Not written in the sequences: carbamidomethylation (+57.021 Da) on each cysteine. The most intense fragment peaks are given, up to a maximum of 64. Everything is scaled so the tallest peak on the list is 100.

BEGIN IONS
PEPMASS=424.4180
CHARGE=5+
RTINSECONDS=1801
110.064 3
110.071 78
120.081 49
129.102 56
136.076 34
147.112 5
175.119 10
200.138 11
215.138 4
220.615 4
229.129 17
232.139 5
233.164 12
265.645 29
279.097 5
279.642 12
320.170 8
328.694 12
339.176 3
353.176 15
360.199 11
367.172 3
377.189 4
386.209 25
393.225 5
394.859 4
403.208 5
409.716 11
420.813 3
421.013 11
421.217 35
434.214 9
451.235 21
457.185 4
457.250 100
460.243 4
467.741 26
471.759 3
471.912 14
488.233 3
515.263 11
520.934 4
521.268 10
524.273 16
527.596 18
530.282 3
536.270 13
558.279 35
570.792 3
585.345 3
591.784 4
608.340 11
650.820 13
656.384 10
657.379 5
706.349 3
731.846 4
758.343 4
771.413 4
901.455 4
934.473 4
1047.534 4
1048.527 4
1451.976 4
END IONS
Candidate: RYTHFLTQHYDAKPQGR 0.99
PTMs: none; Precursor mass error: -0.9 ppm; Explained intensity: 79%; Bonds covered: 15 of 16; Source protein: Angiogenin (ANG, P03950); Residues: 29-45; Species: Homo sapiens; Precursor neutral mass: 2117.054 Da; Order not fixed by the main ion series: R1-Y2
Marked peaks: y4 = 457.250, immonium H = 110.071, immonium F = 120.081, b3 = 421.217, b4 = 558.279, immonium Y = 136.076, y8++ = 467.741, y7++ = 386.209, b7-H2O++ = 451.235, y4++ = 229.129, b8++ = 524.273, b5++ = 353.176, y12+++ = 471.912, y11++ = 650.820, y9++ = 536.270, y6++ = 328.694, b4++ = 279.642, y3 = 360.199, b6++ = 409.716, p-NH3^5 = 421.013, b8-H2O++ = 515.263, internal AK = 200.138, y6 = 656.384, y1 = 175.119, y11+++ = 434.214, b2 = 320.170, y2 = 232.139, internal YD = 279.097, a3 = 393.225, b3-H2O = 403.208, y10-NH3++ = 591.784, y7 = 771.413, b7++ = 460.243, y4-NH3++ = 220.615, internal LT = 215.138, y8 = 934.473, y13+++ = 520.934, b11++ = 731.846, b7-H2O = 901.455, b8 = 1047.534, y5 = 585.345, internal TQH = 367.172, b11+++ = 488.233, p-H2O^5 = 420.813, a4 = 530.282

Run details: Sample species: Homo sapiens. Fragmented by HCD.